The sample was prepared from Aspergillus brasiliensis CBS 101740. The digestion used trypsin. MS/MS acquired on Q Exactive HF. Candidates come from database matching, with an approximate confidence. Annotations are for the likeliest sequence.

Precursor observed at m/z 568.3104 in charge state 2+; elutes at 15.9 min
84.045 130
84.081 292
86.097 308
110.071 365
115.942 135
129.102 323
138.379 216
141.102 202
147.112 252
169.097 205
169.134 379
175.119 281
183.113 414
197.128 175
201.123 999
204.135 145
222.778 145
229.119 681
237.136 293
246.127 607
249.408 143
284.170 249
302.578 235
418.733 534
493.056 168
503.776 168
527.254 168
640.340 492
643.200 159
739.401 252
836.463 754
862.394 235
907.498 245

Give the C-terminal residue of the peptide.
That is lysine (K).

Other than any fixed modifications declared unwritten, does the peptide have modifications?
None.

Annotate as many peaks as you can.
{"147.112": "y1", "284.170": "y2", "527.254": "y4", "640.340": "y5", "739.401": "y6", "836.463": "y7", "418.733": "y7++", "907.498": "y8", "229.119": "b2", "129.102": "y1-H2O", "201.123": "a2", "141.102": "internal-AP-CO", "169.097": "internal-AP", "169.134": "internal-PV-CO", "197.128": "internal-PV", "84.045": "imm(E-H2O)", "84.081": "imm(K-NH3)", "86.097": "imm(L/I)", "110.071": "imm(H)"}

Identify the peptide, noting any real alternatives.
EVAPVLNEHK [99%]